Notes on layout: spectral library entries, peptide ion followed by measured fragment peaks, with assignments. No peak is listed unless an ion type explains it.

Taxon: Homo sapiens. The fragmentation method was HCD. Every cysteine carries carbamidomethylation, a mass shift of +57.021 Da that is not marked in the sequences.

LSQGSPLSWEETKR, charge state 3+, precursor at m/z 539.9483
173.1292 : 44 (a2+)
175.1200 : 7 (y1+)
186.0904 : 4 (internal-QG)
201.1242 : 49 (b2+)
216.0982 : 6 (internal-SQ)
468.2353 : 24 (y7++)
473.2414 : 13 (b5+)
573.3049 : 41 (y9++)
573.8045 : 46 (y9++ isotope)
616.8171 : 23 (y10++)
645.3311 : 83 (y11++)
645.8301 : 100 (y11++ isotope)
662.3455 : 7 (y5+)
700.3550 : 31 (y12-H2O++)
700.8477 : 43 (y12-NH3++)
701.3483 : 46 (y12-NH3++ isotope)
709.3584 : 74 (y12++)
744.3733 : 13 (y13-NH3++)
752.8788 : 60 (y13++)
753.3742 : 72 (b8-NH3+)
848.4271 : 12 (y6+)
935.4703 : 24 (y7+)
1145.6146 : 9 (y9+)
ID confidence: very high

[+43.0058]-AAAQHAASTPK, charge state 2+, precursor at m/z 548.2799
129.1022 : 19 (y1-H2O+)
143.0816 : 17 (internal-AA)
147.1128 : 17 (y1+)
158.0925 : 6 (a2+)
186.0873 : 64 (b2+)
200.1030 : 8 (internal-AQ)
209.1031 : 11 (internal-HA)
226.1549 : 22 (y2-H2O+)
244.1654 : 100 (y2+)
257.1244 : 31 (b3+)
266.1250 : 4 (internal-QH)
271.1398 : 6 (internal-AAQ)
280.1404 : 9 (internal-HAA)
337.1618 : 7 (internal-AQH)
345.2130 : 8 (y3+)
356.1927 : 23 (y7++)
367.1721 : 4 (b4-H2O+)
408.1985 : 9 (internal-AAQH)
411.2165 : 10 (y8-H2O++)
411.7076 : 13 (y8-NH3++)
432.2445 : 7 (y4+)
455.7404 : 13 (y9++)
482.7467 : 4 (y10-NH3++)
491.2591 : 15 (y10++)
503.2824 : 17 (y5+)
522.2422 : 16 (b5+)
539.7660 : 4 (parent-NH3++)
574.3192 : 36 (y6+)
576.2508 : 4 (b6-NH3+)
593.2787 : 18 (b6+)
647.2893 : 5 (b7-NH3+)
664.3157 : 15 (b7+)
711.3781 : 44 (y7+)
733.3382 : 7 (b8-H2O+)
751.3472 : 5 (b8+)
822.4111 : 8 (y8-NH3+)
834.3853 : 7 (b9-H2O+)
839.4363 : 12 (y8+)
910.4744 : 13 (y9+)
ID confidence: very high

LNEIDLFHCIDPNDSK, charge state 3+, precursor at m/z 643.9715
147.1129 : 12 (y1+)
200.1390 : 4 (a2+)
201.1229 : 9 (internal-ID-CO)
211.1075 : 15 (b2-NH3+)
226.0834 : 5 (internal-NE-H2O)
228.1339 : 26 (b2+)
229.1183 : 5 (internal-ID)
234.1449 : 33 (y2+)
244.0924 : 11 (internal-NE)
327.1304 : 9 (internal-DPN)
340.1506 : 15 (b3-NH3+)
349.1723 : 3 (y3+)
357.1760 : 19 (b3+)
414.1642 : 3 (internal-PNDS)
445.1678 : 4 (internal-FHC)
513.2488 : 3 (internal-DLFH)
526.2070 : 16 (internal-HCID)
542.2499 : 4 (y5-H2O+)
543.2394 : 25 (y9++)
560.2680 : 100 (y5+)
616.7755 : 9 (y10++)
675.2867 : 17 (y6+)
730.8259 : 31 (y12++)
787.3661 : 17 (y13++)
842.8848 : 5 (y14-H2O++)
851.8903 : 11 (y14++)
908.9195 : 14 (y15++)
948.4069 : 27 (y8+)
1085.4781 : 16 (y9+)
1125.4896 : 5 (b9-NH3+)
1232.5208 : 4 (y10+)
ID confidence: very high